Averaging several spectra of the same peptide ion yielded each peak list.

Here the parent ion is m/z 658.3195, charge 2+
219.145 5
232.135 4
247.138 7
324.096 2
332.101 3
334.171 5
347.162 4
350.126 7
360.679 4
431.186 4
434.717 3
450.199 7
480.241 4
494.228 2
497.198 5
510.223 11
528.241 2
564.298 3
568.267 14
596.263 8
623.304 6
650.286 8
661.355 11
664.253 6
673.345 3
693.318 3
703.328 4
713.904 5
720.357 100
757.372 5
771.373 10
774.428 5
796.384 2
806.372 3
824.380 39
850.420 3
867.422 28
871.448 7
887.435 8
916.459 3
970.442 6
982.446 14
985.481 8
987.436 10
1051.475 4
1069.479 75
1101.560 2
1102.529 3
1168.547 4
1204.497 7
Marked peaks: y2 = 232.135, y3 = 347.162, y4 = 510.223, y5 = 623.304, y6 = 720.357, y6++ = 360.679, y7 = 867.422, y8 = 982.446, y9 = 1069.479, y10 = 1168.547, b2 = 247.138, b3 = 334.171, b5 = 596.263, b6 = 693.318, y6-NH3 = 703.328, y9-H2O = 1051.475, b4-H2O = 431.186, a2 = 219.145, a5 = 568.267, internal SDF = 350.126
Proposed peptide: FVSDFPIYDGR, 99%
Modifications: none; Elemental formula: C62H86N14O18; Calculated monoisotopic mass: 1314.6245 Da; Share of listed intensity explained: 63%; Residues whose order the peaks leave open: G10-R11

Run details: Sample organism: Zea mays. The fragmentation method was CID.